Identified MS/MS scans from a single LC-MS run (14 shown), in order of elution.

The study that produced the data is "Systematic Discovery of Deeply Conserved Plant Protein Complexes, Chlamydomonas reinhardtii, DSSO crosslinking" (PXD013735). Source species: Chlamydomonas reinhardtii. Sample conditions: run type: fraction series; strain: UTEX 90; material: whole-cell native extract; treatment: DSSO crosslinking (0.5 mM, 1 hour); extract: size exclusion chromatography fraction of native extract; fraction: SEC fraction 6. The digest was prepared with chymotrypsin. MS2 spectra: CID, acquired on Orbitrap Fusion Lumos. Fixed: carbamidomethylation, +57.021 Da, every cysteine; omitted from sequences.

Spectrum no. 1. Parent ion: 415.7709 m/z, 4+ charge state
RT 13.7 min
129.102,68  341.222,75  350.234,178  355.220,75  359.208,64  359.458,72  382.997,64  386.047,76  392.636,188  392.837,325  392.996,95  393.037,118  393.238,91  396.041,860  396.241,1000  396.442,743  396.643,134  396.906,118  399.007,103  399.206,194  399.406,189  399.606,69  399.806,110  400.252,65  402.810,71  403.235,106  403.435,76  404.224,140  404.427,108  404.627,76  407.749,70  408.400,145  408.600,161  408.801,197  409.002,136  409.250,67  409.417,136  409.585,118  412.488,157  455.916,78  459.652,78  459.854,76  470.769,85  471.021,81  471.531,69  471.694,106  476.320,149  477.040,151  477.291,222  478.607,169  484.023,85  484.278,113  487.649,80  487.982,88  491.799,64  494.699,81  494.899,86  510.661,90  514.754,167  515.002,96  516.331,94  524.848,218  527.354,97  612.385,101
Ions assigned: 527.354 -> y5, 476.320 -> y9++, 524.848 -> y10++, 350.234 -> y10+++, 487.649 -> y15+++, 612.385 -> b7, 355.220 -> b8++, 516.331 -> y10-NH3++, 487.982 -> y15+++ M+1
Possible peptides:
1) AKAKAAAPPAKKPIGKL (90%)
Monoisotopic mass: 1659.0559 Da
Share of listed intensity explained: 11%
Bonds covered: 4 of 16
Precursor neutral mass: 1659.054 Da

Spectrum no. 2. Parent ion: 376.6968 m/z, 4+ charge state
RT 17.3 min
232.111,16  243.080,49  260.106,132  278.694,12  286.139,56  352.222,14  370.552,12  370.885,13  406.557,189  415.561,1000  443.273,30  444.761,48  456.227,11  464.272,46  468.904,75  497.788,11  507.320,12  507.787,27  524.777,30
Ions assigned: 352.222 -> y5++, 444.761 -> y7++, 524.777 -> y8++, 415.561 -> y10+++, 468.904 -> y11+++, 260.106 -> b2, 456.227 -> b4, 232.111 -> a2
Possible peptides:
1) VCPVCNAPKRRF (90%)
Monoisotopic mass: 1502.7599 Da
Share of listed intensity explained: 74%
Bonds covered: 5 of 11
Precursor neutral mass: 1502.758 Da

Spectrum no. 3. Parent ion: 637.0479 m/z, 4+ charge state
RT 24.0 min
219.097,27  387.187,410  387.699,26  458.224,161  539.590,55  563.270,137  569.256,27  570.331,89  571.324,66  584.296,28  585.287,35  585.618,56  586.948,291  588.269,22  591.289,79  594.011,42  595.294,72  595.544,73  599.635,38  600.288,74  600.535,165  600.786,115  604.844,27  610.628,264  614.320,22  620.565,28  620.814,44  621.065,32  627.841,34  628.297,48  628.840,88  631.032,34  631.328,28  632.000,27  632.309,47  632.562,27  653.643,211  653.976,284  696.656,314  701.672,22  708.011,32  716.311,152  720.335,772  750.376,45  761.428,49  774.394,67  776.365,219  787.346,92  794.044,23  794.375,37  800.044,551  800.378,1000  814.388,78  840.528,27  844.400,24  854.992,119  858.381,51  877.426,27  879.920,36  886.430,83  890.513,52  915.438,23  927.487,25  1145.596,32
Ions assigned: 219.097 -> y2, 387.187 -> y4, 458.224 -> y5, 716.311 -> y7, 787.346 -> y8, 858.381 -> y9, 539.590 -> b16+++, 844.400 -> b17++, 563.270 -> b17+++, 879.920 -> b18++, 586.948 -> b18+++, 915.438 -> b19++, 610.628 -> b19+++, 653.643 -> b20+++, 696.656 -> b21+++, 720.335 -> b22+++, 776.365 -> b24+++, 800.044 -> b25+++, 569.256 -> y6-H2O, 600.288 -> b12-NH3++, 653.976 -> b20+++ M+1, 800.378 -> b25+++ M+1
Possible peptides:
1) M[Oxidation]KGKGSKPAAEDAEAEAAAEEAPAAE (90%)
Monoisotopic mass: 2544.1650 Da
Share of listed intensity explained: 71%
Bonds covered: 9 of 25
Precursor neutral mass: 2544.162 Da

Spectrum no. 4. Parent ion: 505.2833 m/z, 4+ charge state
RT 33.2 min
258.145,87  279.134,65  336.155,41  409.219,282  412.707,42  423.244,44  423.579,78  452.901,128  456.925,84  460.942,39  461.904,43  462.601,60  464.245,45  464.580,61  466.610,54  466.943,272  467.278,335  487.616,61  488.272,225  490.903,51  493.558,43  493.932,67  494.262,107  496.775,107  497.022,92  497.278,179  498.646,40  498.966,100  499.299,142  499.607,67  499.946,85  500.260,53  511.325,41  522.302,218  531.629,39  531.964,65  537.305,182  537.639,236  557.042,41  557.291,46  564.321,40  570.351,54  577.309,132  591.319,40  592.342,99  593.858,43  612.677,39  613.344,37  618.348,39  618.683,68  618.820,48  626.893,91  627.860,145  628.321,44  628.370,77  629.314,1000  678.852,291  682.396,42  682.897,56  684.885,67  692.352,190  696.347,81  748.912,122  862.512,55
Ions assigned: 409.219 -> y3, 522.302 -> y4, 592.342 -> b11++, 627.860 -> b12++, 684.885 -> b13++, 456.925 -> b13+++, 748.912 -> b14++, 499.607 -> b14+++, 537.305 -> b15+++, 618.348 -> b17+++, 499.946 -> b14+++ M+1, 537.639 -> b15+++ M+1, 618.683 -> b17+++ M+1
Possible peptides:
1) AIVRKTQSVEAANQLSRF (90%)
Monoisotopic mass: 2017.1069 Da
Share of listed intensity explained: 24%
Bonds covered: 6 of 17
Precursor neutral mass: 2017.104 Da

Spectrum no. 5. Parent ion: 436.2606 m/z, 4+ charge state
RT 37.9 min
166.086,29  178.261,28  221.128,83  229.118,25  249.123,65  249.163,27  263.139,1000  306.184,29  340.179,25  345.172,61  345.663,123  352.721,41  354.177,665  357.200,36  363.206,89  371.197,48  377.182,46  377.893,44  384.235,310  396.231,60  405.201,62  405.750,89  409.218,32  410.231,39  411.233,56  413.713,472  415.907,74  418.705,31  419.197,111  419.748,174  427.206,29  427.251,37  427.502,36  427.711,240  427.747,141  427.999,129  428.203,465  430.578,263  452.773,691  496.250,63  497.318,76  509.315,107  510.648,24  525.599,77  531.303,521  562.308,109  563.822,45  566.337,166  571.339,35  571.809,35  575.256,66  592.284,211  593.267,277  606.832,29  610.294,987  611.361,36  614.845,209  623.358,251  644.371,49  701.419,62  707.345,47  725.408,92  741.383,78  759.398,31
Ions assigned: 396.231 -> y6++, 452.773 -> y7++, 509.315 -> y8++, 566.337 -> y9++, 377.893 -> y9+++, 623.358 -> y10++, 415.907 -> y10+++, 384.235 -> b3, 497.318 -> b4, 249.163 -> b4++, 611.361 -> b5, 306.184 -> b5++, 725.408 -> b6, 363.206 -> b6++, 419.748 -> b7++, 614.845 -> y10-NH3++, 411.233 -> b7-NH3++
Possible peptides:
1) RNLLNNLICSRKKL (90%)
Monoisotopic mass: 1741.0145 Da
Share of listed intensity explained: 26%
Bonds covered: 6 of 13
Precursor neutral mass: 1741.013 Da

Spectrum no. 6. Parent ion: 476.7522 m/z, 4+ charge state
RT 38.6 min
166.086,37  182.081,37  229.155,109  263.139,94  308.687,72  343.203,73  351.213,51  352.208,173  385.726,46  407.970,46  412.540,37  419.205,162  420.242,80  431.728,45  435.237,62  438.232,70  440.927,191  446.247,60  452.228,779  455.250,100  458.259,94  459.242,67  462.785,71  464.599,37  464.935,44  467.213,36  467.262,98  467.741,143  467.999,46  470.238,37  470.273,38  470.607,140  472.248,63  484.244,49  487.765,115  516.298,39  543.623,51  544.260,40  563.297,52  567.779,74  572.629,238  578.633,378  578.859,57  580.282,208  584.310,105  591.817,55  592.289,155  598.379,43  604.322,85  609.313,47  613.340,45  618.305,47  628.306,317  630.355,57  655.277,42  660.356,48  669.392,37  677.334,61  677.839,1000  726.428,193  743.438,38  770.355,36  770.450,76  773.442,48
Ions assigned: 352.208 -> y6++, 438.232 -> y8++, 487.765 -> y9++, 567.779 -> y10++, 618.305 -> y11++, 412.540 -> y11+++, 578.633 -> y16+++, 669.392 -> b7, 385.726 -> b8++, 572.629 -> b16+++, 343.203 -> y6-H2O++, 592.289 -> b12-H2O++, 472.248 -> precursor-H2O++++
Possible peptides:
1) GLAKAIDTCVGDEKTRGL (90%)
Monoisotopic mass: 1902.9833 Da
Share of listed intensity explained: 21%
Bonds covered: 7 of 17
Precursor neutral mass: 1902.980 Da

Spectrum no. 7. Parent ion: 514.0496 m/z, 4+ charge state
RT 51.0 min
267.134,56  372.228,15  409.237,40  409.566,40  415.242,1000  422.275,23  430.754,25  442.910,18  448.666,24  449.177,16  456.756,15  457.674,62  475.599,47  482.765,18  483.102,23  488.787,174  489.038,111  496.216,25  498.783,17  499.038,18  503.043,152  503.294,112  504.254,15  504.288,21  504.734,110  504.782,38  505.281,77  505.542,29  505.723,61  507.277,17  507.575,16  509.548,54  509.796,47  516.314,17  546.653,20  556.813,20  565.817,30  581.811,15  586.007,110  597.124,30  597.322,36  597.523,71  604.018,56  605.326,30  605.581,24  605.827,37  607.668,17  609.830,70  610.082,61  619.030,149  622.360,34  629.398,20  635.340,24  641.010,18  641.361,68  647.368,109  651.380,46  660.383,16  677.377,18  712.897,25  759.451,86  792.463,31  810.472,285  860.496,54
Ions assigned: 422.275 -> y7++, 372.228 -> y9+++, 622.360 -> y10++, 415.242 -> y10+++, 586.007 -> y15+++, 619.030 -> y16+++, 651.380 -> y17+++, 488.787 -> y17++++, 810.472 -> b8, 605.827 -> b11++, 641.361 -> b17+++, 792.463 -> b8-H2O, 509.548 -> precursor-H2O++++, 509.796 -> precursor-NH3++++, 489.038 -> y17++++ M+1
Possible peptides:
1) TPVGKVLDERDNLIRSKL (90%)
Monoisotopic mass: 2052.1691 Da
Share of listed intensity explained: 53%
Bonds covered: 7 of 17
Precursor neutral mass: 2052.169 Da

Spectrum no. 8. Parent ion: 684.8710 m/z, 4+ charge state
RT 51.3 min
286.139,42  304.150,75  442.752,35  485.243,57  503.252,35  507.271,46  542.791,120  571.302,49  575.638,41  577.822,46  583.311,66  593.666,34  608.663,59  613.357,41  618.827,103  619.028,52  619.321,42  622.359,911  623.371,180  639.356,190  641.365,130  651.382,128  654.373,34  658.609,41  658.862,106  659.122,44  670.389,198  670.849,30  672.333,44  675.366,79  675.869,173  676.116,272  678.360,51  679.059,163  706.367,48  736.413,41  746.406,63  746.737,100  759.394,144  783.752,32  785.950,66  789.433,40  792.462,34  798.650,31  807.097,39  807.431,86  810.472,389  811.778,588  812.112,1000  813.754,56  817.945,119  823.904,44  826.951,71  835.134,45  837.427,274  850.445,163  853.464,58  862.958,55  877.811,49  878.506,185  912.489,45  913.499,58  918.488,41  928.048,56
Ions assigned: 304.150 -> y3, 913.499 -> y9, 826.951 -> y19++, 442.752 -> b9++, 507.271 -> b10++, 542.791 -> b11++, 571.302 -> b12++, 670.849 -> b15++, 706.367 -> b16++, 862.958 -> b20++, 575.638 -> b20+++, 912.489 -> b21++, 608.663 -> b21+++, 746.406 -> b25+++, 811.778 -> b27+++, 877.811 -> b29+++, 286.139 -> y3-H2O, 654.373 -> y14-H2O++, 789.433 -> y18-H2O++, 817.945 -> y19-H2O++, 853.464 -> y20-H2O++, 746.737 -> b25+++ M+1, 812.112 -> b27+++ M+1
Possible peptides:
1) RNTLVASAAEAGGAAAGAGKVGEKVPVPTS (90%)
Monoisotopic mass: 2735.4566 Da
Share of listed intensity explained: 37%
Bonds covered: 11 of 29
Precursor neutral mass: 2735.455 Da

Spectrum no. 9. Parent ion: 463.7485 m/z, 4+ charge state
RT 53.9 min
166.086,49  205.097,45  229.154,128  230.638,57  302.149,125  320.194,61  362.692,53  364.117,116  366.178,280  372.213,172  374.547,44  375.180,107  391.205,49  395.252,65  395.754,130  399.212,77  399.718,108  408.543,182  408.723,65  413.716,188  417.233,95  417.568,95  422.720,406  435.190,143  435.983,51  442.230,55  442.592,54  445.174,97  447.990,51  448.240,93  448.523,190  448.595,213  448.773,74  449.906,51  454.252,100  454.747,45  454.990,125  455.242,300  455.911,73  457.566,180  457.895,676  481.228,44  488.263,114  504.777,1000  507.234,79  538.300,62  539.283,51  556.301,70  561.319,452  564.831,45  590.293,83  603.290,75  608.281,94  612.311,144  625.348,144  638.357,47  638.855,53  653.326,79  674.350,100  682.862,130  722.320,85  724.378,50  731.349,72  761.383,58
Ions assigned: 166.086 -> y1, 504.777 -> y9++, 561.319 -> y10++, 374.547 -> y10+++, 625.348 -> y11++, 417.233 -> y11+++, 682.862 -> y12++, 375.180 -> b3, 488.263 -> b4, 603.290 -> b5, 302.149 -> b5++, 731.349 -> b6, 366.178 -> b6++, 422.720 -> b7++, 674.350 -> y12-NH3++, 413.716 -> b7-H2O++, 417.568 -> y11+++ M+1
Possible peptides:
1) RM[Oxidation]ALDQISATAKEVRF (90%)
Monoisotopic mass: 1850.9673 Da
Share of listed intensity explained: 41%
Bonds covered: 6 of 15
Precursor neutral mass: 1850.965 Da

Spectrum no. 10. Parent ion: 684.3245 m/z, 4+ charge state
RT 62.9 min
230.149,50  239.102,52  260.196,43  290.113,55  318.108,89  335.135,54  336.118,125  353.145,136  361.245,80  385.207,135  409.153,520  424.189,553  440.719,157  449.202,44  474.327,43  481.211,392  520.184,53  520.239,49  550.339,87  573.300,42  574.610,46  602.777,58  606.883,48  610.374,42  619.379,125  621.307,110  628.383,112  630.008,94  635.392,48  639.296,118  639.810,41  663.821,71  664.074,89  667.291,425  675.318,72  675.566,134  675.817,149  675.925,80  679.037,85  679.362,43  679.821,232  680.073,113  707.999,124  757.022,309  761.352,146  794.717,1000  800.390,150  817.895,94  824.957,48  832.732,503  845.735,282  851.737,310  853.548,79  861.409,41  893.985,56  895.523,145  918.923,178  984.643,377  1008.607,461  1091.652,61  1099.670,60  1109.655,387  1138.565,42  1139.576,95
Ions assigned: 239.102 -> y2, 353.145 -> y3, 761.352 -> b14++, 817.895 -> b15++, 861.409 -> b16++, 574.610 -> b16+++, 918.923 -> b17++, 707.999 -> b19+++, 757.022 -> b20+++, 794.717 -> b21+++, 832.732 -> b22+++, 851.737 -> b23+++, 335.135 -> y3-H2O, 336.118 -> y3-NH3, 449.202 -> y4-NH3, 440.719 -> y7-H2O++, 679.821 -> precursor-H2O++++, 680.073 -> precursor-NH3++++
Possible peptides:
1) AFVEM[Oxidation]ARKEDADAALSDERFINGY (90%)
Monoisotopic mass: 2733.2704 Da
Share of listed intensity explained: 36%
Bonds covered: 9 of 23
Precursor neutral mass: 2733.269 Da

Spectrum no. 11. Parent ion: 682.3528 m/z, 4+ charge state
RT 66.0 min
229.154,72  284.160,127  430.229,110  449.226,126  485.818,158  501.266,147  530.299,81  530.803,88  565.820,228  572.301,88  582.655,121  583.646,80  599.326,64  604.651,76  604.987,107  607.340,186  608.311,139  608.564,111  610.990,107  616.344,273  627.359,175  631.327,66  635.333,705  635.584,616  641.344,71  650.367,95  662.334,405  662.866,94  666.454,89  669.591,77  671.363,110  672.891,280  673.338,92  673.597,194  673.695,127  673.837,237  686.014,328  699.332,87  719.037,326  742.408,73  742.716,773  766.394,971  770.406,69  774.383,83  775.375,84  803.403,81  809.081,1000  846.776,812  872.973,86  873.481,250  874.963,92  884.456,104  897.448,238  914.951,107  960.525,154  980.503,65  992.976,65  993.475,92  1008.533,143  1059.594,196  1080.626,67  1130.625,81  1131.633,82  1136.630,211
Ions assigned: 897.448 -> y7, 449.226 -> y7++, 662.866 -> y11++, 914.951 -> y15++, 662.334 -> y16+++, 719.037 -> y18+++, 742.716 -> y19+++, 766.394 -> y20+++, 809.081 -> y21+++, 846.776 -> y22+++, 635.333 -> y22++++, 430.229 -> b4, 501.266 -> b5, 572.301 -> b6, 742.408 -> b8, 686.014 -> b19+++, 284.160 -> b3-H2O, 635.584 -> y22++++ M+1
Possible peptides:
1) STLQAAVARNM[Oxidation]NESLKVPEFRVSY (90%)
Monoisotopic mass: 2725.3857 Da
Share of listed intensity explained: 56%
Bonds covered: 10 of 23
Precursor neutral mass: 2725.382 Da

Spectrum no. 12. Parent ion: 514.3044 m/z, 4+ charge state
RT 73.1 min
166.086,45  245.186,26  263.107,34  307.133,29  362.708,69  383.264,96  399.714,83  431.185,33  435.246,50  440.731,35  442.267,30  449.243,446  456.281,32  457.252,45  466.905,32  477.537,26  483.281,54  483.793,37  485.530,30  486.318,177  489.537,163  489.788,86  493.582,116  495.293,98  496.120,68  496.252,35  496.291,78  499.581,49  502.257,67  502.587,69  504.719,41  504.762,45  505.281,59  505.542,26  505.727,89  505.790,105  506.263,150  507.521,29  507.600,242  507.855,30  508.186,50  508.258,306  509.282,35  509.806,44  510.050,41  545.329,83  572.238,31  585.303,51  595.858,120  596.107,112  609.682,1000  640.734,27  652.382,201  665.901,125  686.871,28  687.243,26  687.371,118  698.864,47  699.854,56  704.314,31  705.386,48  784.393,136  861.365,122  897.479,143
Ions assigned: 166.086 -> y1, 509.806 -> y9++, 545.329 -> y10++, 665.901 -> y12++, 609.682 -> y17+++, 652.382 -> y18+++, 489.537 -> y18++++, 362.708 -> b7++, 483.281 -> b9++, 510.050 -> precursor-NH3++++, 489.788 -> y18++++ M+1
Possible peptides:
1) VKGRPADQLATAIARIRAF (90%)
Monoisotopic mass: 2053.1909 Da
Share of listed intensity explained: 32%
Bonds covered: 6 of 18
Precursor neutral mass: 2053.188 Da

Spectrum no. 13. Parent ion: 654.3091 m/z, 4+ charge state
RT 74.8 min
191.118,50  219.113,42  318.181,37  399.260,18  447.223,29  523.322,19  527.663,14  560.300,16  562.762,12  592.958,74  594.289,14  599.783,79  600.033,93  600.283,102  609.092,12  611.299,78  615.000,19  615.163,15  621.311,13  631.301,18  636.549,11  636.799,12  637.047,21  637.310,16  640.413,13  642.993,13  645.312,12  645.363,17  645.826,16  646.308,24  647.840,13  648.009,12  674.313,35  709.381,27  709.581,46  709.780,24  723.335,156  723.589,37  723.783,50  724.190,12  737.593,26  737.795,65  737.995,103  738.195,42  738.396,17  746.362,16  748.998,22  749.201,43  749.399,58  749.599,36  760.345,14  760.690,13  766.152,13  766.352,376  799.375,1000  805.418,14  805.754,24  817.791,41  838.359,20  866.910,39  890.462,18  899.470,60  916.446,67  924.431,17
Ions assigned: 560.300 -> y10++, 746.362 -> y14++, 592.958 -> y16+++, 631.301 -> y17+++, 674.313 -> y18+++, 766.352 -> y20+++, 799.375 -> y21+++, 599.783 -> y21++++, 636.549 -> y22++++, 219.113 -> b2, 318.181 -> b3, 447.223 -> b4, 594.289 -> b5, 723.335 -> b6, 838.359 -> b7, 191.118 -> a2, 600.033 -> y21++++ M+1, 600.283 -> y21++++ M+2, 636.799 -> y22++++ M+1, 637.047 -> y22++++ M+2
Possible peptides:
1) AFVEFEDERDAADAVRGRDGIEF (90%)
Monoisotopic mass: 2613.2096 Da
Share of listed intensity explained: 64%
Bonds covered: 9 of 22
Precursor neutral mass: 2613.207 Da

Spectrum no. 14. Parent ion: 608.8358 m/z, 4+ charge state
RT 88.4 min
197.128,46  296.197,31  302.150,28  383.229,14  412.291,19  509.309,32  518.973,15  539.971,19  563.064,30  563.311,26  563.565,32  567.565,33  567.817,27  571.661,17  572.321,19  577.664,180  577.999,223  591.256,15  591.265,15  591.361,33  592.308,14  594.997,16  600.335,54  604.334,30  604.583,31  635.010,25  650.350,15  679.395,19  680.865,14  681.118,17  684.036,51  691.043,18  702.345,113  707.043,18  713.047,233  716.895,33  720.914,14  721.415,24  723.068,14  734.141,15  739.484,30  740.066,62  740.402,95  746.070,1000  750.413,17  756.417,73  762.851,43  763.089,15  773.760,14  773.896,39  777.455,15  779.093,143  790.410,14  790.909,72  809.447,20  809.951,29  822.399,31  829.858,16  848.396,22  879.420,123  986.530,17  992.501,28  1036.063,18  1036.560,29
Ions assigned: 650.350 -> y6, 822.399 -> y8, 879.420 -> y9, 992.501 -> y10, 716.895 -> y15++, 809.447 -> y17++, 539.971 -> y17+++, 577.664 -> y18+++, 635.010 -> y20+++, 684.036 -> y21+++, 713.047 -> y22+++, 746.070 -> y23+++, 779.093 -> y24+++, 197.128 -> b2, 296.197 -> b3, 383.229 -> b4, 702.345 -> b7, 720.914 -> b15++, 777.455 -> b16++, 594.997 -> b19+++, 756.417 -> b24+++, 604.334 -> precursor-H2O++++, 604.583 -> precursor-NH3++++, 412.291 -> internal KGLL, 577.999 -> y18+++ M+1, 809.951 -> y17++ M+1
Possible peptides:
1) PVVSFGDIGKAAKGLLGGDKPTGTF (99%)
Monoisotopic mass: 2431.3111 Da
Share of listed intensity explained: 71%
Bonds covered: 13 of 24
Precursor neutral mass: 2431.314 Da